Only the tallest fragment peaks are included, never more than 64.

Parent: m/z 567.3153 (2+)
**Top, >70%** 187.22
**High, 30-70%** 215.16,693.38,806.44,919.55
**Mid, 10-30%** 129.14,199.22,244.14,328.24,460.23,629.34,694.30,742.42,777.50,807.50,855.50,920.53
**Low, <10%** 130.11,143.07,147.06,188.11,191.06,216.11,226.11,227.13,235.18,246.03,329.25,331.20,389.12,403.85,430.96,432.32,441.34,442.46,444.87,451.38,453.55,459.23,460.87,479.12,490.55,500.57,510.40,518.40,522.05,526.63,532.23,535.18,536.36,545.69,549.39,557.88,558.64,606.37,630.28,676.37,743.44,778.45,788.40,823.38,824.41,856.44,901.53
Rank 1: TIILSM[Oxidation]GASPK (99%)
Mods: oxidation on M6 | Theoretical neutral mass: 1132.6162 Da | Backbone bonds with an ion: 8 of 10 | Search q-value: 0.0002 | Protein match: Thioredoxin reductase (Ccel_1779, B8I2Y7) | Position in protein: 103-113 | Measured neutral mass: 1132.616 Da
Explained peaks: [(187.22, "a(2)"), (919.55, "y(9)"), (215.16, "b(2)"), (693.38, "y(7)"), (806.44, "y(8)"), (920.53, "y(9) isotope"), (807.50, "y(8) isotope"), (328.24, "b(3)"), (694.30, "y(7) isotope"), (460.23, "y(9)++"), (129.14, "y(1)-H2O"), (244.14, "y(2)"), (331.20, "y(3)"), (227.13, "y(2)-NH3"), (459.23, "y(5)"), (606.37, "y(6)"), (147.06, "y(1)"), (510.40, "b(5)-H2O"), (676.37, "y(7)-NH3"), (901.53, "y(9)-H2O"), (788.40, "y(8)-H2O")]

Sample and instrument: Sample conditions: organism: Ruminiclostridium cellulolyticum + Desulfovibrio vulgaris + Methanospirillum hungatei + Methanosaeta concilii; strain: H10 + Hildenborough + JF-1 + GP6; material: cells (quad-culture cell pellet); medium: modified VM medium with 10 g/L cellulose. Digestion was done with trypsin. Instrument: LTQ Orbitrap Elite (fragmentation by HCD). The fragment scans are low resolution (about ±0.5 m/z).